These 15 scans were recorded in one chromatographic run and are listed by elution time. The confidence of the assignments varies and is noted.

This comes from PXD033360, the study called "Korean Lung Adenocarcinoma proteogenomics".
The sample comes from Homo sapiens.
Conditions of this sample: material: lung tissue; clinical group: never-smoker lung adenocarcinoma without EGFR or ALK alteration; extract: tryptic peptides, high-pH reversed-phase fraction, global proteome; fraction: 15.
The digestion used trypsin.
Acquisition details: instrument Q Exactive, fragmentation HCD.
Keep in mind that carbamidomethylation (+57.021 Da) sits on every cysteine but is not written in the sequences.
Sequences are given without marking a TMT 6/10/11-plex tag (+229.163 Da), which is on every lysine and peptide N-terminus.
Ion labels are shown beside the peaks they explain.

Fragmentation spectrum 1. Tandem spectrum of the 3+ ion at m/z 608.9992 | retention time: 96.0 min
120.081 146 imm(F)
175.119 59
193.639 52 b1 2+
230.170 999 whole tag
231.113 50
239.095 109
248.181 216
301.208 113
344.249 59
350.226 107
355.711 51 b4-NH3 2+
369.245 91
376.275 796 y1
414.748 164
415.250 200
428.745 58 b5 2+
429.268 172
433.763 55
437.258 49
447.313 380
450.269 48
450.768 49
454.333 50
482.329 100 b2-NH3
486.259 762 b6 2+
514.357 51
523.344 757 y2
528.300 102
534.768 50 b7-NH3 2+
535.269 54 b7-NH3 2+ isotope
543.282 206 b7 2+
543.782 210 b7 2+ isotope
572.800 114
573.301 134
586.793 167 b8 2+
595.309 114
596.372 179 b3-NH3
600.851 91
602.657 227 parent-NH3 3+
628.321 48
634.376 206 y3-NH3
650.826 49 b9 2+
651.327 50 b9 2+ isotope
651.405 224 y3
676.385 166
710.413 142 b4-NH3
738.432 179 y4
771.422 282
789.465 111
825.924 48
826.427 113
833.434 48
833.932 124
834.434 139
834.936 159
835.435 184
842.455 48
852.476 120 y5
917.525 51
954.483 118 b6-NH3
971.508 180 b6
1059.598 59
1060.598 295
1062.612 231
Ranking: {"RINNEDNSQFK isolated at M+2": "99%"}
Bond coverage: 7 of 10 | Order taken from the database: I2-E5

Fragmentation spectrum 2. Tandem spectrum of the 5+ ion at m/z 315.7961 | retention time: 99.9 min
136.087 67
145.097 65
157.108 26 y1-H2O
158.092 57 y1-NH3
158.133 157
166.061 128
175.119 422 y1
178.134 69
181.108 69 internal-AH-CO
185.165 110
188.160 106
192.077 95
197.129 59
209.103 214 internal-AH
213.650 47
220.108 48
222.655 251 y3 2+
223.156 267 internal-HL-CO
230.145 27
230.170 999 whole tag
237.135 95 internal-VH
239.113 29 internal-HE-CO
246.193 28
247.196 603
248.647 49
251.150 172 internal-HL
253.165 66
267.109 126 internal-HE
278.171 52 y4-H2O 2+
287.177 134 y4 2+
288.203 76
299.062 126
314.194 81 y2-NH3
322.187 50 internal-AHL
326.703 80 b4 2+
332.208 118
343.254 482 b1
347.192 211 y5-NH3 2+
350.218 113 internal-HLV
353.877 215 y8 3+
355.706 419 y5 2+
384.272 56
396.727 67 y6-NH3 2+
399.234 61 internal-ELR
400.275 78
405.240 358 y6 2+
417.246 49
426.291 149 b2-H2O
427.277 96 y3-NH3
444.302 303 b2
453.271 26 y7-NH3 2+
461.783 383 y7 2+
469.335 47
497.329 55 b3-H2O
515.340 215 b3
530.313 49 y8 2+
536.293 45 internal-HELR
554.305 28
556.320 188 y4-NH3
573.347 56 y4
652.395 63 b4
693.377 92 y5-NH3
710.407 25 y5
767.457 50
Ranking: {"ITAHLVHELRR isolated at M+1": "99%"}
Bond coverage: 9 of 10 | Order taken from the database: L9-R10

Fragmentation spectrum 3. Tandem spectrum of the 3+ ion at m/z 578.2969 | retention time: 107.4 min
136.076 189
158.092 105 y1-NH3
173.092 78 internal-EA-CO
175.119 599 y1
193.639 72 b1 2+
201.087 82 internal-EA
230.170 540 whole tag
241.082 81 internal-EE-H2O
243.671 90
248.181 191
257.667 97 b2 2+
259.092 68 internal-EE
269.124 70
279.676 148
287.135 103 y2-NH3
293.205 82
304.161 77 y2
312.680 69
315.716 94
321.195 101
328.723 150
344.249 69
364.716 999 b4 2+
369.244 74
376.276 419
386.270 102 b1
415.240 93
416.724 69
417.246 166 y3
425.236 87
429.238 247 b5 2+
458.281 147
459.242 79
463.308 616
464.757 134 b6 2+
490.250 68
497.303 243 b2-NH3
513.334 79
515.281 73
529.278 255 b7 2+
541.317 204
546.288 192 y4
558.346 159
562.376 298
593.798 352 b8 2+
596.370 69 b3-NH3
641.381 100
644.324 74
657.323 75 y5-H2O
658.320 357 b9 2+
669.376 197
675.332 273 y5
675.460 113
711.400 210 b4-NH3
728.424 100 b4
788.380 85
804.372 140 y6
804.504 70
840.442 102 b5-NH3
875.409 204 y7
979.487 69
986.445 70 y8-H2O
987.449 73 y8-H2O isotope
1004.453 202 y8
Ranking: {"RQVDEAEEEIER isolated at M+1": "99%"}
Bond coverage: 10 of 11 | Order taken from the database: V3-D4

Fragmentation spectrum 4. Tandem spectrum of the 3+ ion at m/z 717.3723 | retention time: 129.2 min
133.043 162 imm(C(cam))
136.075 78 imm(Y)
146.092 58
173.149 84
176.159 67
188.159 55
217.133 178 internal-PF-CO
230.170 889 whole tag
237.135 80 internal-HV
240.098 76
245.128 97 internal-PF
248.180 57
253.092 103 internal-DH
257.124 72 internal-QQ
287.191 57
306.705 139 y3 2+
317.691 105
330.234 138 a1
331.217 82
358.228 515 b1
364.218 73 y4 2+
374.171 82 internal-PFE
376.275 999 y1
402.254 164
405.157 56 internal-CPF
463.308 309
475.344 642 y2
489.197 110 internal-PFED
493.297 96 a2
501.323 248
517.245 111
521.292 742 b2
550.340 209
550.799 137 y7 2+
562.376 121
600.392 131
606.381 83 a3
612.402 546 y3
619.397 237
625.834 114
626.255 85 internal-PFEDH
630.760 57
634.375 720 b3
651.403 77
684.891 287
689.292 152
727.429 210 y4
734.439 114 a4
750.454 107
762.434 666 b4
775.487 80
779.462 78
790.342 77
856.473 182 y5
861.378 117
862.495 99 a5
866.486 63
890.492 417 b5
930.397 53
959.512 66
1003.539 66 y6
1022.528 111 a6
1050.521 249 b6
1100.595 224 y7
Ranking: {"QYLQQCPFEDHVK": "99%"}
Mass error: -3.8 ppm | Bond coverage: 12 of 12 | Order taken from the database: none

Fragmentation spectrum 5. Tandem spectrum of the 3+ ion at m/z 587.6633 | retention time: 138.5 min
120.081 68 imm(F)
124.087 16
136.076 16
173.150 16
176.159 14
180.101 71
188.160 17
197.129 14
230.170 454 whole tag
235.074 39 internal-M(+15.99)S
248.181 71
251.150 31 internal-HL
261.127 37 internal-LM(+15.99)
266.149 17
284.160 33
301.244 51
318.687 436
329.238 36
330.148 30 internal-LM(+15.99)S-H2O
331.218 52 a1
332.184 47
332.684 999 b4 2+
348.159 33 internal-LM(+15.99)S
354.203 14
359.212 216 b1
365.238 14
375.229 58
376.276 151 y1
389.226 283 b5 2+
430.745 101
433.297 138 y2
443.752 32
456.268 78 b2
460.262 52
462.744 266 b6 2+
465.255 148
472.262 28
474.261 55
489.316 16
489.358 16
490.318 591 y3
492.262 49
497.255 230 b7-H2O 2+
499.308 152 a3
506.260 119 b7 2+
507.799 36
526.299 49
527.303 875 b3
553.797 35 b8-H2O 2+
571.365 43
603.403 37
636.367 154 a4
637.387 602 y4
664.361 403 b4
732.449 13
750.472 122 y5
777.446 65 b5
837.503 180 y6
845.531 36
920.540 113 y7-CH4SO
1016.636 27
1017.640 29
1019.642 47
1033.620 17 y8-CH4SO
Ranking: {"EPAHLM(+15.99)SLFGGK": "99%"}
Mass error: -0.9 ppm | Bond coverage: 11 of 11 | Order taken from the database: none

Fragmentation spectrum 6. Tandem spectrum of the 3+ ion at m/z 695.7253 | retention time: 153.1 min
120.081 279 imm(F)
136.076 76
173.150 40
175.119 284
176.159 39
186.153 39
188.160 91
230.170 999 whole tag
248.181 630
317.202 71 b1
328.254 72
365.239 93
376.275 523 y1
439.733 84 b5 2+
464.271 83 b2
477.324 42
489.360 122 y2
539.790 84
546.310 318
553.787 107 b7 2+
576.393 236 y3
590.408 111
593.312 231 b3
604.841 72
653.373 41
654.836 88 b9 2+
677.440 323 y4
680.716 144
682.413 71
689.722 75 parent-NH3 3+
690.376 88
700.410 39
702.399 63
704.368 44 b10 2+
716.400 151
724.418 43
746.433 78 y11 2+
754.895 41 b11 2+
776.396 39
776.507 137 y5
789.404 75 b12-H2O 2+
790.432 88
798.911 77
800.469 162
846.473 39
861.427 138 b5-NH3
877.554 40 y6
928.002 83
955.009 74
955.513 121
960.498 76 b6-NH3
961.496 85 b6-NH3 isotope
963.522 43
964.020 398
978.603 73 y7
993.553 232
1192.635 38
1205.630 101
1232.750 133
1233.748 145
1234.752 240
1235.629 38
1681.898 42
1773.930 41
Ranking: {"SFEERVETTVTSLK isolated at M+1": "99%"}
Bond coverage: 11 of 13 | Order taken from the database: E4-R5, V6-E7

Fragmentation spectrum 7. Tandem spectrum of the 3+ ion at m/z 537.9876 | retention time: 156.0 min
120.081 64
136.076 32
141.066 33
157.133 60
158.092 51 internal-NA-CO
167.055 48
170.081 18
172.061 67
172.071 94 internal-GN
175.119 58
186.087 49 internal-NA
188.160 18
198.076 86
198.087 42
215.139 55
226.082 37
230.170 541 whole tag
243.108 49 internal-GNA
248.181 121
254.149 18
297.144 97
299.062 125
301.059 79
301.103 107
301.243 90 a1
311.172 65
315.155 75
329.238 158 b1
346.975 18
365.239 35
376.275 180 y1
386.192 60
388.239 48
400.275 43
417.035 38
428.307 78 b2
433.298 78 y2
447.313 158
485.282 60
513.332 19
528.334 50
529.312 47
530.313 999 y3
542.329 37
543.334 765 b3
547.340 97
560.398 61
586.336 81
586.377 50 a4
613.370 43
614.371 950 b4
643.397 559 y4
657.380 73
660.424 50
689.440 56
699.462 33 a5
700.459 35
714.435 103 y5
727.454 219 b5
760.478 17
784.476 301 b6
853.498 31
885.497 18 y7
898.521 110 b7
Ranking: {"VVDALGNAID(-18.01)GK": "90%"}
Mass error: +0.8 ppm | Bond coverage: 11 of 11 | Order taken from the database: none

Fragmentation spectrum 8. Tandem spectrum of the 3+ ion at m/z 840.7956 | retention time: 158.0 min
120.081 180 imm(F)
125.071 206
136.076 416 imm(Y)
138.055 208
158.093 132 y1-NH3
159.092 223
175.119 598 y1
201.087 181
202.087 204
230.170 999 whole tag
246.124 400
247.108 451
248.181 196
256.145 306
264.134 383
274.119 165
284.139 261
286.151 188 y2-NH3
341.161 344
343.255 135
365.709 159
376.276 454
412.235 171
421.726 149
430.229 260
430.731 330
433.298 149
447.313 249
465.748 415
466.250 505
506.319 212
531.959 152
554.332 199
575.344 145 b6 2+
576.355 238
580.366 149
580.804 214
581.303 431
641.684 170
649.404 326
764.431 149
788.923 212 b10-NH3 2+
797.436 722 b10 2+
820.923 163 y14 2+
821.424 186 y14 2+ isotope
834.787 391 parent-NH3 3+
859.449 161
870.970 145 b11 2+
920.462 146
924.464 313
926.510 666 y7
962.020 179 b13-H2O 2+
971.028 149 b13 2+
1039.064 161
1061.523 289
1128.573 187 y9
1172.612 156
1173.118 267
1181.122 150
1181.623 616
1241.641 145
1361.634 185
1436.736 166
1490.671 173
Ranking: {"KYEGGRELSDFISYLQR isolated at M+1": "99%"}
Bond coverage: 7 of 16 | Order taken from the database: K1-E3, G4-R6, E7-L8, S9-D10, I12-S13, Y14-Q16

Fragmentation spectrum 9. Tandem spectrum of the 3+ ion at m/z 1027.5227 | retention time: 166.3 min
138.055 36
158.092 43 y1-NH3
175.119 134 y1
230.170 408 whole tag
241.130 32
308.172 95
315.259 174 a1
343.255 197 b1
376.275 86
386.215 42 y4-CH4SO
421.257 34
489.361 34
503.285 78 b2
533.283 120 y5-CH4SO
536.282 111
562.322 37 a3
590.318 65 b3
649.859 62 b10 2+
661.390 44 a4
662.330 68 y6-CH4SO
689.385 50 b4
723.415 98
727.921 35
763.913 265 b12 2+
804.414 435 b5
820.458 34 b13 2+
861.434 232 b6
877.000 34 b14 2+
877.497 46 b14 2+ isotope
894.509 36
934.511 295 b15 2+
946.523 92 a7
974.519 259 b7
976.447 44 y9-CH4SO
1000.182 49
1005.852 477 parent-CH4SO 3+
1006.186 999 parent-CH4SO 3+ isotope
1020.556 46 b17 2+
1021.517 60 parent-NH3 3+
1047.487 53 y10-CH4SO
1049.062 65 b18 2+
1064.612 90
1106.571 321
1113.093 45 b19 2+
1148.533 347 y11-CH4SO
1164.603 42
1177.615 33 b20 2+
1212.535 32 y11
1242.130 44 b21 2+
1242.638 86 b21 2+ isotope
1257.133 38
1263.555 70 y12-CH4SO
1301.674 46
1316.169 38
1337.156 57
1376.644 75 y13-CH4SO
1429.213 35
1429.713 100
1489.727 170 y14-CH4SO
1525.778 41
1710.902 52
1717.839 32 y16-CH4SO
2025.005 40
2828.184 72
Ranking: {"ICSVDGIPARLDILDTAGQEEFGAM(+15.99)R isolated at M+1": "99%"}
Bond coverage: 18 of 25 | Order taken from the database: P8-R10, L11-D12, T16-A17, F22-M25

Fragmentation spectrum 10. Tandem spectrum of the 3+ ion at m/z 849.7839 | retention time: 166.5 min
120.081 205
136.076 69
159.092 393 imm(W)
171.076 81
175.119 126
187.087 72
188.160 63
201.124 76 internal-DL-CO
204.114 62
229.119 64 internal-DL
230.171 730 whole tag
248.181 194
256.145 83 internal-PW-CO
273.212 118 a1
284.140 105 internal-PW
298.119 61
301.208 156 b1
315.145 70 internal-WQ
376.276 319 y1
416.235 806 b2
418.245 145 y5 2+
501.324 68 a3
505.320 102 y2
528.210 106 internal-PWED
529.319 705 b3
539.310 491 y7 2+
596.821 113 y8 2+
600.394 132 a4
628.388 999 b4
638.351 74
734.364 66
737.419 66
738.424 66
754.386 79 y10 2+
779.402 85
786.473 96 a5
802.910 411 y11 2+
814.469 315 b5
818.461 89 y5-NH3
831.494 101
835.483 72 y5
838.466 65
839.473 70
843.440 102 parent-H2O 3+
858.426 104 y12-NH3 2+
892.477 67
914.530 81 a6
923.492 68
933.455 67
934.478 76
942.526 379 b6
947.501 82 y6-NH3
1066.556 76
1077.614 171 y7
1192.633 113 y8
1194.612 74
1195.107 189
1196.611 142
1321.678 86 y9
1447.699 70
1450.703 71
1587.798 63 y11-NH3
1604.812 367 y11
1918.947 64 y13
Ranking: {"ADLVWQPWEDLESSREK isolated at M+1": "99%"}
Bond coverage: 13 of 16 | Order taken from the database: L11-E12, S13-R15

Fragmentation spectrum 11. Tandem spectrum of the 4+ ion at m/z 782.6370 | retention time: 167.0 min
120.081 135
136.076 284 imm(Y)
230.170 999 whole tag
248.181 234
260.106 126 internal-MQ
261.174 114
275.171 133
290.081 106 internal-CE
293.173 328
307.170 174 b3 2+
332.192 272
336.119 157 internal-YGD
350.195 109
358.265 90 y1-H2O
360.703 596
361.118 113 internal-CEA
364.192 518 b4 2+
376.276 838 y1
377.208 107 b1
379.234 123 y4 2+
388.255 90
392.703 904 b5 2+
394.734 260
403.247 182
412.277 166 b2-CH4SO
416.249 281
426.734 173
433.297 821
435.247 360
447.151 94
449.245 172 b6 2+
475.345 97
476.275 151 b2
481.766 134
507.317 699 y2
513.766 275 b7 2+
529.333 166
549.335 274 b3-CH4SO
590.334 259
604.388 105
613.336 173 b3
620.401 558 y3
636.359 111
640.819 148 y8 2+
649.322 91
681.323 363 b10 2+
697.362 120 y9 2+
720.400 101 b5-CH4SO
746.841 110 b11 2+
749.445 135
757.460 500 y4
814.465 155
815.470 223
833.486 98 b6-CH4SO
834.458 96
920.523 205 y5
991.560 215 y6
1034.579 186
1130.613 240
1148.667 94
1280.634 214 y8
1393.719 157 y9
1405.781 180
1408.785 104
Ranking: {"M(+15.99)VHNGIEYGDMQLICEAYHLMK isolated at M+1": "98%"}
Bond coverage: 17 of 21 | Order taken from the database: Y8-D10, Q12-L13, C15-E16

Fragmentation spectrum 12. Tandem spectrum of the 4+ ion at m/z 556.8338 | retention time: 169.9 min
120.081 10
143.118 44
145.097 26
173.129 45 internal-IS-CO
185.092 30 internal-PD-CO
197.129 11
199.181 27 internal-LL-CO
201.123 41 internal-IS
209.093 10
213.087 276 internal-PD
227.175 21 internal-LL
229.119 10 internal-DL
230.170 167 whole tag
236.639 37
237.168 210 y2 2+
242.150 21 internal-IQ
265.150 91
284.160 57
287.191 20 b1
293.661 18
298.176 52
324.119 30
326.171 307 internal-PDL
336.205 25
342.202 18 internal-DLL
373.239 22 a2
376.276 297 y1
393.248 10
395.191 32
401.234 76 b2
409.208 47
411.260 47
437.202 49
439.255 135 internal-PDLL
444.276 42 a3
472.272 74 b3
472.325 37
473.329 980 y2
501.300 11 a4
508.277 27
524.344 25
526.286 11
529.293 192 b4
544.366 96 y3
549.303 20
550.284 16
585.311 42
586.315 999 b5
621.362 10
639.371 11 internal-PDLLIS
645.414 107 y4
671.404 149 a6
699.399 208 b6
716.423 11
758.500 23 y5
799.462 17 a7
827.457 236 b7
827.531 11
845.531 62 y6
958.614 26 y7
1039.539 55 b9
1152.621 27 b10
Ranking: {"GNAGGIQPDLLISLTAPK isolated at M+1": "99%"}
Bond coverage: 16 of 17 | Order taken from the database: P8-D9

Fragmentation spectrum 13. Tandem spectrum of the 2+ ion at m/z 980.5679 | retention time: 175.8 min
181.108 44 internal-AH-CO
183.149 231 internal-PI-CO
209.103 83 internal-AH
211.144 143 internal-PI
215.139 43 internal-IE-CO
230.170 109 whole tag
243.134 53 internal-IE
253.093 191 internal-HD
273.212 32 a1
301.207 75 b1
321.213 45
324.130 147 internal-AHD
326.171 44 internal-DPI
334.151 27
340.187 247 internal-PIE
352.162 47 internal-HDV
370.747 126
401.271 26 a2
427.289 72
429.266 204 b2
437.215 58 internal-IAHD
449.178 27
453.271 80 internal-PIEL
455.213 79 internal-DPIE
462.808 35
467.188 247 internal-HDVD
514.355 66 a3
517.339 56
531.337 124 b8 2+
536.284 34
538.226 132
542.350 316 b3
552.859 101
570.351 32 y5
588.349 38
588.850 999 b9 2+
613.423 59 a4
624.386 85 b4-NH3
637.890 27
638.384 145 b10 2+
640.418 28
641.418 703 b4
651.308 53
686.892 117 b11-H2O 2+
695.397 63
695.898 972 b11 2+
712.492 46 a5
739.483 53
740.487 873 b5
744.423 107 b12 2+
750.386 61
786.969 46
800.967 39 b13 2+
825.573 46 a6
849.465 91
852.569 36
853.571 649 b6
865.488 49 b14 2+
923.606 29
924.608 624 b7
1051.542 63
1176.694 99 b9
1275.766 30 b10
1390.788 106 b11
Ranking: {"AQLVVIAHDVDPIELV": "99%"}
Mass error: -1.6 ppm | Bond coverage: 14 of 15 | Order taken from the database: L15-V16

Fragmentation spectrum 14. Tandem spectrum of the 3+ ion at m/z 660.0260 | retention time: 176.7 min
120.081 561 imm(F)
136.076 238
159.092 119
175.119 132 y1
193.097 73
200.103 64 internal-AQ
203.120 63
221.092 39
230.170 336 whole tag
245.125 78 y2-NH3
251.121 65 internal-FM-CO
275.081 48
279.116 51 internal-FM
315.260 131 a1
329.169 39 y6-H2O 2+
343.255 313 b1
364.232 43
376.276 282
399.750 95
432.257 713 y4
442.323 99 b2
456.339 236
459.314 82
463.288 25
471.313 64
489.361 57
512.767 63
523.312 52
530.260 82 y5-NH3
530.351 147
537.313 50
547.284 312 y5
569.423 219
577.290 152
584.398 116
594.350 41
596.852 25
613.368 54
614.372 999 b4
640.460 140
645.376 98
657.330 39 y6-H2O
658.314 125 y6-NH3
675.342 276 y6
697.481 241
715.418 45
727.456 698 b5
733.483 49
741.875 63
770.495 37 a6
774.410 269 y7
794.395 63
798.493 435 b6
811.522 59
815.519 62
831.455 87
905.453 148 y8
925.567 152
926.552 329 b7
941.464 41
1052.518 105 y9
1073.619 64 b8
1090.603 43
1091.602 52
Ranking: {"IVGDLAQFMVQN(+0.98)GLSR": "99%"}
Mass error: +0.3 ppm | Bond coverage: 12 of 15 | Order taken from the database: G3-D4, G13-S15

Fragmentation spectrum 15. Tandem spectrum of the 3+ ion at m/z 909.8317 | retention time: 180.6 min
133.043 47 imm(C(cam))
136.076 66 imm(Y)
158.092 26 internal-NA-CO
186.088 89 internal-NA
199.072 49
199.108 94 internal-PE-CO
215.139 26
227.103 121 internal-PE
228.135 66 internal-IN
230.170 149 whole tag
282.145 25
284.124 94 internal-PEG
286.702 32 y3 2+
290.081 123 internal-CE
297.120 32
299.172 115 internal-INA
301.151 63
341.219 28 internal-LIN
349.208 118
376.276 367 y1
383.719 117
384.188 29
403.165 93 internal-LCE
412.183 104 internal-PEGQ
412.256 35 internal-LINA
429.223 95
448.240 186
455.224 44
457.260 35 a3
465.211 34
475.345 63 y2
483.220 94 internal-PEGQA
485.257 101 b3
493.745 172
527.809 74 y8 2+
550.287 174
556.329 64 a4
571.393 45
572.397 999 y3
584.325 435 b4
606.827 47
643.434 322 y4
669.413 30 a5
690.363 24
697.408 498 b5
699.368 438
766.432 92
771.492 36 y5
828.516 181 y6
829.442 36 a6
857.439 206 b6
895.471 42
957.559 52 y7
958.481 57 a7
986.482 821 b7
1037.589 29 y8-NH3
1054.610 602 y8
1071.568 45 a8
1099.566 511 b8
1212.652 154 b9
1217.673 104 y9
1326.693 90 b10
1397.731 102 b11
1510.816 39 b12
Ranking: {"D(-18.01)GTVLCELINALYPEGQAPVK": "75%", "DGT(-18.01)VLCELINALYPEGQAPVK": "10%"}